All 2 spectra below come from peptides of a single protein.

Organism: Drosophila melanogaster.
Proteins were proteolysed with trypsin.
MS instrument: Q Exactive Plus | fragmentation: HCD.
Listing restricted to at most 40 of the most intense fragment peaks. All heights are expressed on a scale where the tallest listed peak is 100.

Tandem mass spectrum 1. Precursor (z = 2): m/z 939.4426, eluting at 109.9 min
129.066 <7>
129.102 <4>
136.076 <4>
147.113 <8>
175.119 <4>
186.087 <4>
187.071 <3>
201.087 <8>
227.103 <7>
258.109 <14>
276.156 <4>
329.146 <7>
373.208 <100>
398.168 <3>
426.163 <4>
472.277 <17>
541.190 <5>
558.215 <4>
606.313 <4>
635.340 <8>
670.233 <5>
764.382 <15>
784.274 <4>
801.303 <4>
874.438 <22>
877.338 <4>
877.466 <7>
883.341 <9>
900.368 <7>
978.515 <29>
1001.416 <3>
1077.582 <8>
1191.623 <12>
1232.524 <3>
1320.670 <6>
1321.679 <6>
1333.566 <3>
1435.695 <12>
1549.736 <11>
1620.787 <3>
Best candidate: AGEANDENVTIEYVPEK
Probability correct: 0.99
Alternative assignments: none
Explained peaks:
129.07	b2
129.10	y1-H2O
136.08	imm Y
147.11	y1
186.09	int(AN)
187.07	int(GE)
201.09	int(EA)
227.10	int(PE)
258.11	b3
276.16	y2
329.15	b4
373.21	y3
426.16	b5-NH3
472.28	y4
541.19	b6-NH3
558.22	b6
635.34	y5
670.23	b7-NH3
764.38	y6
784.27	b8-NH3
801.30	b8
877.47	y7
883.34	b9-NH3
900.37	b9
978.52	y8
1001.42	b10
1077.58	y9
1191.62	y10
1320.67	y11
1321.68	y11 M+1
1435.70	y12
1549.74	y13
1620.79	y14

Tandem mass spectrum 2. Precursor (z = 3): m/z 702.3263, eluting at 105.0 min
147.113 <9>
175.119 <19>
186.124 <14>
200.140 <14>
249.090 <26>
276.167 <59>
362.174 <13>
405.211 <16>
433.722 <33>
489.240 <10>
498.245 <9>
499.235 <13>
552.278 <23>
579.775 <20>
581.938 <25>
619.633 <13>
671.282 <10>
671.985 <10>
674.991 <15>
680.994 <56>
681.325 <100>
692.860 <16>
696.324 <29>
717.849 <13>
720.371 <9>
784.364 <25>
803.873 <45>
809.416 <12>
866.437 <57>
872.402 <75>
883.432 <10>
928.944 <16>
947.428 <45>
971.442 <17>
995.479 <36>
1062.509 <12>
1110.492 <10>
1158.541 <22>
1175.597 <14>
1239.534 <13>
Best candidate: M(+15.99)TIHGDLYYEGKEFETR
Probability correct: 0.99
Alternative assignments: none
Explained peaks:
175.12	y1
186.12	int(GK)
249.09	b2
276.17	y2
362.17	b3
405.21	y3
433.72	y7(2+)
489.24	y8-H2O(2+)
498.25	y8(2+)
499.24	b4
552.28	y4
579.78	y9(2+)
581.94	y14(3+)
619.63	y15(3+)
671.28	b6
680.99	precursor-CH4SO(3+)
681.33	y5
696.32	precursor-H2O(3+)
717.85	y11(2+)
720.37	b7-CH4SO
784.36	b7
803.87	y13(2+)
809.42	y6
866.44	y7
872.40	y14(2+)
883.43	b8-CH4SO
928.94	y15(2+)
947.43	b8
995.48	y8
1110.49	b9
1158.54	y9
1239.53	b10

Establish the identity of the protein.
LD45152p (Sf3b2, Q9VQK7).

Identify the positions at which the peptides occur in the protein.
AGEANDENVTIEYVPEK (211-227), MTIHGDLYYEGKEFETR (434-450).

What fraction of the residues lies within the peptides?
The peptides include 34 of the 749 residues of the protein (5%).